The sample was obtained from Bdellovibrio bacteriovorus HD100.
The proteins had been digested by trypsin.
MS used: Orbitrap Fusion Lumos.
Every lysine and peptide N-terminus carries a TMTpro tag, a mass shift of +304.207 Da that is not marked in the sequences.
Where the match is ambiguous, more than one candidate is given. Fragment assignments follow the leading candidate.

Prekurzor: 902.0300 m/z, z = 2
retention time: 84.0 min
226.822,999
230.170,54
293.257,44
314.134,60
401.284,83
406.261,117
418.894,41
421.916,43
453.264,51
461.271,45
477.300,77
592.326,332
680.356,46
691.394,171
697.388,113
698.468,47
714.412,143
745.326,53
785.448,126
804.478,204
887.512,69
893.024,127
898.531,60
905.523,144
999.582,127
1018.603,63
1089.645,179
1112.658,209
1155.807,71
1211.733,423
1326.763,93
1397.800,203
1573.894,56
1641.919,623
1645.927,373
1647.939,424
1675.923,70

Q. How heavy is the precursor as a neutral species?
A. The m/z less the proton mass (1.00728), all multiplied by 2, is 1802.045 Da.

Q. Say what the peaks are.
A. 314.134 (int PSE); 401.284 (y3); 406.261 (b1); 477.300 (b2); 592.326 (b3); 691.394 (b4); 697.388 (y6-NH3); 714.412 (y6); 785.448 (y7); 804.478 (b5); 887.512 (b6-H2O); 893.024 (prec-H2O^2); 898.531 (y8); 905.523 (b6); 999.582 (y9); 1018.603 (b7); 1089.645 (b8); 1112.658 (y10); 1211.733 (y11); 1326.763 (y12); 1397.800 (y13)

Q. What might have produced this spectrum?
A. TADVITLAPSEILR
Chance of being right: 99%
Also possible: none in contention

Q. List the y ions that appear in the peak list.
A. y3, y6, y7, y8, y9, y10, y11, y12 and y13.